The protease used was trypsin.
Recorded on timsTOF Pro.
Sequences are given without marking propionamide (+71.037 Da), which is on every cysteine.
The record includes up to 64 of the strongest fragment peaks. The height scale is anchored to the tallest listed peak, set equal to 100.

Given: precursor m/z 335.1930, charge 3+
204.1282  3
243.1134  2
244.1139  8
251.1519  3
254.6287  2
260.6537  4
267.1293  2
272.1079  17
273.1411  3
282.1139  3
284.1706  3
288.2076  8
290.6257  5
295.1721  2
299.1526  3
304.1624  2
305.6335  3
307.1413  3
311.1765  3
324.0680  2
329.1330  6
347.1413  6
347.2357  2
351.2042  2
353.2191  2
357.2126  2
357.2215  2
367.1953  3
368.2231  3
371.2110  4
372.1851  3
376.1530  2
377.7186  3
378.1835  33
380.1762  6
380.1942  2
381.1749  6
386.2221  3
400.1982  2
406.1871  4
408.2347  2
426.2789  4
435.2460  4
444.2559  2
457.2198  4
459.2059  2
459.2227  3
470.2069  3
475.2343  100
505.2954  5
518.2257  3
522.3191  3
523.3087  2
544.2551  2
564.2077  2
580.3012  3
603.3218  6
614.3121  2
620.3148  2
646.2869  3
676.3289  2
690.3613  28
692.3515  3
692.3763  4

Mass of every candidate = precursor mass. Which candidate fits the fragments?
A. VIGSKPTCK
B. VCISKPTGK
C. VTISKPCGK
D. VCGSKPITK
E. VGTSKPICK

Answer: C

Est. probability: 0.95
Peak identities: 378.1835 y3 +CGK, 475.2343 y4 +P, 603.3218 y5 +K, 690.3613 y6 +S, 457.2198 y4-H2O, 272.1079 int PC, 400.1982 int KPC